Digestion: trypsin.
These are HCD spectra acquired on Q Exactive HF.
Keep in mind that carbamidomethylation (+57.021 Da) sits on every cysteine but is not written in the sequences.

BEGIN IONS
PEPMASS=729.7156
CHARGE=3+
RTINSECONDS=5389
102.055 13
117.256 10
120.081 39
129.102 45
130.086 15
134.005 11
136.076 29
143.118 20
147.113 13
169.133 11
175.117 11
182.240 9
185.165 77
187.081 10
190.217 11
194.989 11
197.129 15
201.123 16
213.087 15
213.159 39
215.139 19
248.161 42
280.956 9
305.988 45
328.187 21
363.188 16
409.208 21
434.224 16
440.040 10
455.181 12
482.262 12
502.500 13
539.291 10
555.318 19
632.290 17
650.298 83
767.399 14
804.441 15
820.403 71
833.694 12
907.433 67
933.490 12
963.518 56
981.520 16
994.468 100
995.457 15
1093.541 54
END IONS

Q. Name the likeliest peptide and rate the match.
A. IVDLNPDLTIVSSGLSEADTK
Conf.: almost certain

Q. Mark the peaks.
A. [(147.113, "y1"), (248.161, "y2"), (363.188, "y3"), (434.224, "y4"), (650.298, "y6"), (820.403, "y8"), (907.433, "y9"), (994.468, "y10"), (1093.541, "y11"), (213.159, "b2"), (328.187, "b3"), (555.318, "b5"), (767.399, "b7"), (981.520, "b9"), (129.102, "y1-H2O"), (130.086, "y1-NH3"), (632.290, "y6-H2O"), (963.518, "b9-H2O"), (185.165, "a2"), (197.129, "internal LT-H2O"), (201.123, "internal LS"), (213.087, "internal PD"), (215.139, "internal LT"), (102.055, "immonium E")]

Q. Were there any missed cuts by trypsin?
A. It has none.

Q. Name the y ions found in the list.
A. y1, y2, y3, y4, y6, y8, y9, y10 and y11.

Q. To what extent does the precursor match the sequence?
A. The deviation from the calculated m/z of 729.7179 is -3.1 ppm.